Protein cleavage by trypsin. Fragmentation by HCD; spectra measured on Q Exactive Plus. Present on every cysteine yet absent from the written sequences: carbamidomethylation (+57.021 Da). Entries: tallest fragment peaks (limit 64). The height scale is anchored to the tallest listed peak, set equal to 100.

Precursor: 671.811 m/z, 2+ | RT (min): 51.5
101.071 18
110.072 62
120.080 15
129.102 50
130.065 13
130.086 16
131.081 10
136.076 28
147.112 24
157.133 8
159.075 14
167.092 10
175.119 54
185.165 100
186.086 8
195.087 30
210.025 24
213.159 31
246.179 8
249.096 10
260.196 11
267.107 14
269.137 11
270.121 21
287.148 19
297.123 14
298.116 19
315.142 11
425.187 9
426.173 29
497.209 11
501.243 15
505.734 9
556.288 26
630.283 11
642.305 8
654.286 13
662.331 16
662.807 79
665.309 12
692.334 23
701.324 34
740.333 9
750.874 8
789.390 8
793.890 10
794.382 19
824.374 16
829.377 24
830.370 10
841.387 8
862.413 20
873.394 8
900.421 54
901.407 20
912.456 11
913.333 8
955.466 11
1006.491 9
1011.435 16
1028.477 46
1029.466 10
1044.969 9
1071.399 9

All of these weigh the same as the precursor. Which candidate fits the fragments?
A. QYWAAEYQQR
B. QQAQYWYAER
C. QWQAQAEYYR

C
For the b and y ions, the match counts are 2 for A, 1 for B and 9 for C.

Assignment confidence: 0.99
Matched peaks:
  101.071 a1
  136.076 immonium Y
  175.119 y1
  287.148 a2
  298.116 b2-NH3
  315.142 b2
  425.187 b3-H2O
  426.173 b3-NH3
  497.209 b4-NH3
  501.243 y3
  505.734 y8-H2O++
  630.283 y4
  642.305 b5
  662.807 precursor-H2O++
  701.324 y5
  824.374 b7-H2O
  829.377 y6
  900.421 y7
  1011.435 y8-NH3
  1028.477 y8